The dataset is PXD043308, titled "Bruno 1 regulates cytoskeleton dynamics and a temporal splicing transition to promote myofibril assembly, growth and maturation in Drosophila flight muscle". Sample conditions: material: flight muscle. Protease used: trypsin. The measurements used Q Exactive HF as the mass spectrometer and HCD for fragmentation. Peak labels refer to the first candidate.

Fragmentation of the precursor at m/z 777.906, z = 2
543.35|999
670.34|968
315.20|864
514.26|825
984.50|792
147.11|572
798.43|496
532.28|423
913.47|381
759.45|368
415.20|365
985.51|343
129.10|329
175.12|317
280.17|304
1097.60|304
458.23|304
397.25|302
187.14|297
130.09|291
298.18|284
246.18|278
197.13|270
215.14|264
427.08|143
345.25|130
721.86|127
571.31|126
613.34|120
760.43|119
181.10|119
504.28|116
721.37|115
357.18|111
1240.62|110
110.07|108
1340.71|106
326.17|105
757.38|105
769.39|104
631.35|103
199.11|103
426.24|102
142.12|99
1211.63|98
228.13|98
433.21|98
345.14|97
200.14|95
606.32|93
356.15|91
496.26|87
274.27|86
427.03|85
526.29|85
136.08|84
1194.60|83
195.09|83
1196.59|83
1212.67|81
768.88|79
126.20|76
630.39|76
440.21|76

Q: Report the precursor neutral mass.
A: 1553.797 Da, from (m/z − 1.00728) × 2.

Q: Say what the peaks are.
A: y1-H2O 129.10, y1-NH3 130.09, y1 147.11, a2 187.14, b2-H2O 197.13, y2-H2O 200.14, b2 215.14, internal NL 228.13, y3-NH3 298.18, y3 315.20, b3-H2O 326.17, internal TEN 345.14, internal PEE 356.15, internal ENL 357.18, y4-H2O 426.24, b4-H2O 440.21, b4 458.23, b5 571.31, y11^2 606.32, y6 670.34, y13^2 721.37, b7 757.38, prec-NH3^2 769.39, y7 798.43, y8 913.47, y9 984.50, y10 1097.60, y11-NH3 1194.60, y11 1211.63, b11 1240.62

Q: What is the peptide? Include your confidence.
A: LTENLADKPEEPAK (0.99)

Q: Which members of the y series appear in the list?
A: y1, y3, y6, y7, y8, y9, y10, y11 and y13.

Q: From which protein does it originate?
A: RE40914p (Dmel\CG7071, Q8SXS0), residues 75 to 88.

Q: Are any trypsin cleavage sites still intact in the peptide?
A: Missed cleavages: none.

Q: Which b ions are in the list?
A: b2, b4, b5, b7 and b11.